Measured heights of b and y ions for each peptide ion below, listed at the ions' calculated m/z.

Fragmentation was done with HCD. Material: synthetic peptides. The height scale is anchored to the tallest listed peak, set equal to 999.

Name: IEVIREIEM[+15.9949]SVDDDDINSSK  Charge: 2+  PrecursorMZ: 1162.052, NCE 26
234.145 171 y2
321.177 184 y3
435.220 463 y4
548.304 842 y5
663.331 605 y6
778.358 748 y7
853.514 170 b7
893.385 999 y8
982.557 455 b8
1008.412 510 y9
1040.989 641 y18++
1129.592 711 b9
1315.693 188 b11
1341.547 204 y12
1430.720 428 b12
1545.746 212 b13
1660.773 170 b14

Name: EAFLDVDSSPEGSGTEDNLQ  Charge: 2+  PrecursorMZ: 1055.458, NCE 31
147.076 999 y1
201.087 587 b2
260.160 674 y2
348.155 637 b3
461.239 154 b4
576.266 391 b5
618.273 106 y5
675.335 214 b6
776.342 145 y7
790.362 142 b7
877.394 106 b8
920.396 198 y9
964.426 175 b9
1146.491 874 y11

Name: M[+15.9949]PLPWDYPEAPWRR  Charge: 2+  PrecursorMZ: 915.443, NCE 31
175.119 582 y1
245.095 213 b2
358.180 350 b3
537.778 714 y8++
641.312 59 b5
685.389 388 y5
736.857 409 y11++
756.339 455 b6
793.399 223 y12++
841.926 167 y13++
911.485 199 y7
919.402 129 b7
1074.548 999 y8
1655.767 107 b13

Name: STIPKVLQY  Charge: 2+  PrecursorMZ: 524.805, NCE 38
182.081 461 y1
189.087 597 b2
302.171 18 b3
310.140 134 y2
374.224 61 y6++
399.224 13 b4
423.224 82 y3
522.292 27 y4
527.319 11 b5
626.387 116 b6
650.387 111 y5
739.471 76 b7
747.440 999 y6
860.524 96 y7
867.530 21 b8

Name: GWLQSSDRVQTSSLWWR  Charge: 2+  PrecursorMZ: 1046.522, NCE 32
175.119 447 y1
244.108 369 b2
357.192 114 b3
361.198 145 y2
547.278 72 y3
659.854 370 y10++
660.362 999 y4
834.426 51 y6
935.473 46 y7
1029.511 254 b9
1063.532 96 y8
1157.570 53 b10
1162.600 82 y9
1545.766 40 b14

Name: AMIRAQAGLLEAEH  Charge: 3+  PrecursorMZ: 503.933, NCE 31
156.077 999 y1
203.085 144 b2
236.639 6 b4++
243.103 7 y4++
272.157 3 b5++
285.119 192 y2
299.645 152 y5++
316.169 12 b3
336.187 70 b6++
356.156 364 y3
371.705 47 b7++
400.216 70 b8++
456.758 15 b9++
472.270 64 b4
485.199 509 y4
543.307 42 b5
597.815 100 y11++
598.283 543 y5
654.357 671 y12++
671.366 171 b6
711.367 94 y6
719.877 118 y13++
742.403 78 b7
768.389 112 y7
799.424 559 b8
839.426 57 y8
912.508 265 b9
1025.592 17 b10
1038.521 7 y10
1154.635 25 b11

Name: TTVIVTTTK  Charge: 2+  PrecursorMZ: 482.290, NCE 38
147.113 357 y1
203.103 689 b2
248.160 670 y2
302.171 92 b3
331.708 8 y6++
349.208 678 y3
415.255 49 b4
450.256 999 y4
514.324 23 b5
549.324 796 y5
662.408 617 y6
761.477 263 y7
862.524 19 y8

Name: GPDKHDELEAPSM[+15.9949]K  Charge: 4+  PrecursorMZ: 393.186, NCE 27
147.113 47 y1
155.081 47 b2
239.620 583 y4++
270.108 27 b3
275.139 18 y5++
294.148 83 y2
325.648 27 b6++
341.158 37 b9+++
381.180 339 y3
390.170 193 b7++
398.203 40 b4
426.198 26 b12+++
446.712 748 b8++
478.233 682 y4
511.233 999 b9++
518.237 26 y9++
546.751 283 b10++
549.270 59 y5
650.289 27 b6
779.332 67 b7
892.416 37 b8

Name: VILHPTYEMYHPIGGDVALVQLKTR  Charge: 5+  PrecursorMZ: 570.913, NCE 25
175.119 67 y1
213.160 211 b2
276.167 38 y2
323.206 24 y5++
372.740 51 y6++
404.262 28 y3
429.282 42 y7++
464.801 68 y8++
477.258 24 b8++
489.628 169 y14+++
517.346 64 y4
535.314 55 y15+++
589.669 37 y16+++
624.310 31 b10++
628.870 88 y12++
633.349 79 y17+++
645.404 106 y5
676.363 111 y18+++
730.717 74 y19+++
733.938 192 y14++
764.400 35 y20+++
796.751 999 y21+++
842.437 52 y22+++
912.443 83 b16++
961.977 33 b17++
997.496 30 b18++

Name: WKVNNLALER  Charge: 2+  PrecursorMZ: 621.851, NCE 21
175.119 70 y1
304.162 12 y2
315.182 390 b2
414.250 208 b3
417.246 39 y3
488.283 92 y4
528.293 17 b4
528.812 211 y9++
601.367 55 y5
642.336 15 b5
715.410 50 y6
755.420 18 b6
826.457 29 b7
829.453 344 y7
928.521 999 y8
939.541 28 b8
1056.616 14 y9
1068.584 63 b9

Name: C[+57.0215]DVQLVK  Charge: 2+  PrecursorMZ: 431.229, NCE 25
147.113 972 y1
246.181 450 y2
276.065 630 b2
293.700 49 y5++
359.265 387 y3
375.133 308 b3
487.324 444 y4
503.192 279 b4
586.392 999 y5
616.276 412 b5
701.419 689 y6
715.344 125 b6